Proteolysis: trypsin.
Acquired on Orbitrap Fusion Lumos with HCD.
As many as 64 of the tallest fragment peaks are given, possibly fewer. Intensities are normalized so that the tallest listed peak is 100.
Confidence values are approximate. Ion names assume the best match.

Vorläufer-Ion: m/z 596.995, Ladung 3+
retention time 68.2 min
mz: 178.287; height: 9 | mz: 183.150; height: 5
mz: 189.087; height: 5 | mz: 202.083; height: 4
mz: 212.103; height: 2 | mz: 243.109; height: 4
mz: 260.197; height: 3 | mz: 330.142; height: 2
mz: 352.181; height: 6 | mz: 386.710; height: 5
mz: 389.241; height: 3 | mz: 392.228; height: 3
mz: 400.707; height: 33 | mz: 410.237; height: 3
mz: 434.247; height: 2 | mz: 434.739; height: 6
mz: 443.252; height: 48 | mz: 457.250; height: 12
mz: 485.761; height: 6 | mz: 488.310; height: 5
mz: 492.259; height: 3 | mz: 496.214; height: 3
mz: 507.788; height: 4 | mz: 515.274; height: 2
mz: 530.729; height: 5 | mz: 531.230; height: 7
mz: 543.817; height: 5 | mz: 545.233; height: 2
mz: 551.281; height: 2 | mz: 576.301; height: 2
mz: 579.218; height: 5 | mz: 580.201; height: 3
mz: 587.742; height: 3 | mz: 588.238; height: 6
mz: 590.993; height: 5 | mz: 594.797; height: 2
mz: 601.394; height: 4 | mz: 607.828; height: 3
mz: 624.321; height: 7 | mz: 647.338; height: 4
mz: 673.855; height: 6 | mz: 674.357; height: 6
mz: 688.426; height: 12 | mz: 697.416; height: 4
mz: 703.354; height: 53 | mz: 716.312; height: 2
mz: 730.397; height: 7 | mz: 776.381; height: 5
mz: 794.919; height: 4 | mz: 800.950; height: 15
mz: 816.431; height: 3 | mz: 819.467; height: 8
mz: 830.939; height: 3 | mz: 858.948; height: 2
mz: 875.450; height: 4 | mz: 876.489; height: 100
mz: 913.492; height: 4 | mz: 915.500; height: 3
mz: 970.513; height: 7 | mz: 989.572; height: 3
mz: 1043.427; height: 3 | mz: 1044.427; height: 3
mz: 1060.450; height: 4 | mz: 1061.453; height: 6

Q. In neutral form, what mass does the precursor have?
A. M = (m/z − 1.00728) × 3 = 1787.963 Da.

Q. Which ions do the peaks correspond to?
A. b2 = 189.087, int. PN = 212.103, y2 = 260.197, b6++ = 352.181, y3 = 389.241, b7++ = 400.707, y7++ = 410.237, b8++ = 457.250, b9++ = 485.761, y4 = 488.310, b4 = 492.259, int. FRPN = 515.274, y10++ = 543.817, b10++ = 551.281, precursor-H2O+++ = 590.993, b11++ = 594.797, y5 = 601.394, y6 = 688.426, b6 = 703.354, y14++ = 800.950, y7 = 819.467, y8 = 876.489, b8 = 913.492, b9 = 970.513, y9 = 989.572

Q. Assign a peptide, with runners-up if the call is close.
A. {"STFRPNPIGMSLVELK": "99%"}

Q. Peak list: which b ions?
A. b2, b4, b6, b7, b8, b9, b10 and b11.